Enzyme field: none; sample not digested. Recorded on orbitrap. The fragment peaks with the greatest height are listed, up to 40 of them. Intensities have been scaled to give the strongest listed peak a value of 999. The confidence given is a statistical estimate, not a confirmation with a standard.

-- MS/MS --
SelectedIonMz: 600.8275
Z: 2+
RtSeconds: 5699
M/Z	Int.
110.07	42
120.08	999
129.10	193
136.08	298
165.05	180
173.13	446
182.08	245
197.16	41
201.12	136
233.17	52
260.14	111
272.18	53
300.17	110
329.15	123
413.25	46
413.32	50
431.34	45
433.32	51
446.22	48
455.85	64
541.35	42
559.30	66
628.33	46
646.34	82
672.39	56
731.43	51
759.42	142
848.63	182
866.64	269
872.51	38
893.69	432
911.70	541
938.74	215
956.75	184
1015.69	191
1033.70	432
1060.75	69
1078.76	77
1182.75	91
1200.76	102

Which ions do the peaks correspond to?
182.08 → y1+
329.15 → y2+
201.12 → b2+
646.34 → b5+
759.42 → b6+
872.51 → b7+
628.33 → b5-H2O+
173.13 → a2+
731.43 → a6+
413.25 → int(WLL)
446.22 → int(MKW)
541.35 → int(KWLL)
559.30 → int(IMKW)
120.08 → imm F
136.08 → imm Y

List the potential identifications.
SIMKWLLFY [near certain]

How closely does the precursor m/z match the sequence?
The theoretical m/z is 600.8279, which gives an error of -0.7 ppm.

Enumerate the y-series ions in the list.
y1 and y2.

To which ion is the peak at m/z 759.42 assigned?
At m/z 759.42 the ion is b6+, which denotes the first 6 residues (SIMKWL), charge 1+.

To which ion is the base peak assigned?
The signal at m/z 120.08 is annotated imm F: the immonium ion of phenylalanine.